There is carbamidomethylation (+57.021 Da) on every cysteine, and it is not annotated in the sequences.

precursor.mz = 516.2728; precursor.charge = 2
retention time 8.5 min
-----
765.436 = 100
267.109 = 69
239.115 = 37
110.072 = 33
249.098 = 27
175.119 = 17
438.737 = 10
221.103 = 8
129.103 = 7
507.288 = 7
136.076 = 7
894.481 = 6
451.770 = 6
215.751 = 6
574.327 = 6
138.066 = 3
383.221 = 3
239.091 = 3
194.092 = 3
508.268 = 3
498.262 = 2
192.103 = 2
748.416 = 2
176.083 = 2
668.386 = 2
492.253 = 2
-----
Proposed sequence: HEPGHSLVR
Conf.: very strong
PTMs: none
Monoisotopic mass: 1030.5308 Da
Precursor mass error: +0.2 ppm
Share of listed intensity explained: 83%
Cleavages seen: 4 of 8
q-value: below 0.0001
Order not shown by the fragments: G4-V8
Fragment annotation: y1 175.119, y6 668.386, y7 765.436, y7 2+ 383.221, y8 894.481, b2 267.109, y7-NH3 748.416, y8-H2O 2+ 438.737, b2-H2O 249.098, a2 239.115, PGHSL internal 492.253, immonium H 110.072

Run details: The analysed material came from Frankia alni ACN14a. Experimental condition: strain: ACN14a. Peptides were produced with trypsin as the protease. Data acquired on Q Exactive.